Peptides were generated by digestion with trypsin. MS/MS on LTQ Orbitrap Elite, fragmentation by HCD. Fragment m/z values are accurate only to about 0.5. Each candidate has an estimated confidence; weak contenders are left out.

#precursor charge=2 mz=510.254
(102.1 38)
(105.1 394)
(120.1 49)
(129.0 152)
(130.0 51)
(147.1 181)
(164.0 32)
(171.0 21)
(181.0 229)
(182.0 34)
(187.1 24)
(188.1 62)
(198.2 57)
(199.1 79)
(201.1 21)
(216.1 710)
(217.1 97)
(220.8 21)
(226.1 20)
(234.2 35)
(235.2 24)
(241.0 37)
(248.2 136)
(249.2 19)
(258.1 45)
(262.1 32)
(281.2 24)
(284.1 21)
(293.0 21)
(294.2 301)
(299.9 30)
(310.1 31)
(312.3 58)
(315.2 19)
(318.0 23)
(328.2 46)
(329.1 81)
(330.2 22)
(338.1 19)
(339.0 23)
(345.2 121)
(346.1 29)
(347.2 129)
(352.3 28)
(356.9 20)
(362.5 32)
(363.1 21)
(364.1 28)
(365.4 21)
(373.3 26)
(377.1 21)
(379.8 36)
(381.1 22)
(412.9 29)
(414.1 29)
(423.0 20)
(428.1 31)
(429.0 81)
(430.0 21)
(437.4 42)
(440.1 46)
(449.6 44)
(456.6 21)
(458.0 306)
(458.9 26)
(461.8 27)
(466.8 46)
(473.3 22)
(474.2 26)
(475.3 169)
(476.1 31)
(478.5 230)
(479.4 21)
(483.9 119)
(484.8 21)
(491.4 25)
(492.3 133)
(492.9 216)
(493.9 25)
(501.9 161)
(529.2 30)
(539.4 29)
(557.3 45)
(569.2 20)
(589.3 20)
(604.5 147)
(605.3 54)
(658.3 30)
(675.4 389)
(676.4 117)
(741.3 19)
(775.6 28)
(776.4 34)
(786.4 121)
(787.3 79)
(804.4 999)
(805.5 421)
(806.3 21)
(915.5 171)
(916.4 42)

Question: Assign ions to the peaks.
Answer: 147.1 (y1), 248.2 (y2), 347.2 (y3), 475.3 (y4), 604.5 (y5), 675.4 (y6), 804.4 (y7), 216.1 (b2), 345.2 (b3), 129.0 (y1-H2O), 786.4 (y7-H2O), 915.5 (y8-NH3), 458.0 (y8-H2O++), 199.1 (b2-NH3), 328.2 (b3-NH3), 188.1 (a2), 476.1 (y4 iso1), 605.3 (y5 iso1), 676.4 (y6 iso1), 805.5 (y7 iso1), 916.4 (y8-NH3 iso1)

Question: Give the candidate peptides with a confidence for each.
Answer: SQEAEQVTK - 0.99